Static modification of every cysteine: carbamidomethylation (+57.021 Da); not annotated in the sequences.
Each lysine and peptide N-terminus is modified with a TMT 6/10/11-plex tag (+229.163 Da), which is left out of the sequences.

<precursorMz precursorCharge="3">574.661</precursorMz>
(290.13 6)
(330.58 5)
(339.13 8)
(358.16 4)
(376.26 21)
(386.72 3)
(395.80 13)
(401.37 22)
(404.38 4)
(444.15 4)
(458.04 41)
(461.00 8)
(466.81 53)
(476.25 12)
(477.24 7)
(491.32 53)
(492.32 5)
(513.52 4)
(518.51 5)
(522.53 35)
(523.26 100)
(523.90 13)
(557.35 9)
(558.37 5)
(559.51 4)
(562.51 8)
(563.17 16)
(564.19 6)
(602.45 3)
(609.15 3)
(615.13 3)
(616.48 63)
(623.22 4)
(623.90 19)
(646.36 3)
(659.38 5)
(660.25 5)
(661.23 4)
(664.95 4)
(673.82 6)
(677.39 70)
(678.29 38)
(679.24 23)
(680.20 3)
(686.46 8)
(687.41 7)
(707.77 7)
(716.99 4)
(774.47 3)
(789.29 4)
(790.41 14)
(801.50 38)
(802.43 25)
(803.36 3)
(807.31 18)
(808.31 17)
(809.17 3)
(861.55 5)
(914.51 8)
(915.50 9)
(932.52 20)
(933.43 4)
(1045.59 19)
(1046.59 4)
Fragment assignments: 376.26 y1 +K, 491.32 y2 +D, 677.39 y3 +W, 339.13 y3 2+, 790.41 y4 +L, 395.80 y4 2+, 404.38 b2 +SS, 801.50 b6, 401.37 b6 2+, 932.52 b7 +M, 466.81 b7 2+, 1045.59 b8 +L, 523.26 b8 2+, 673.82 b10 2+ +WD, 659.38 y3-H2O, 914.51 b7-H2O, 915.50 b7-NH3, 458.04 b7-H2O 2+, 616.48 b9 2+ or b4, 492.32 y2 13C, 678.29 y3 13C, 802.43 b6 13C, 933.43 b7 13C, 1046.59 b8 13C
Rank 1: SSVINAMLWDK [98%]
Mods: only the fixed ones | Share of listed intensity explained: 68% | Cleavages seen: 6 of 10 | Protein match: Mitofusin-1 (MFN1, Q8IWA4) | Residues whose order the peaks leave open: S1-S2, V3-A6

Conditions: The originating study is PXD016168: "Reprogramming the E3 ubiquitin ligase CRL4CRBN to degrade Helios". Taxon: Homo sapiens. The sample: run type: fraction series; strain: Jurkat; material: cells; health: T-cell acute lymphoblastic leukemia cell line; time: 4 hours; tmt channels: vehicle (DMSO) x3, ALV1 1 µM, ALV2 1 µM; fraction: 3. Digestion was done with trypsin. Spectra from Orbitrap Fusion Lumos, fragmentation method CID. Fragment tolerance: 0.5 m/z.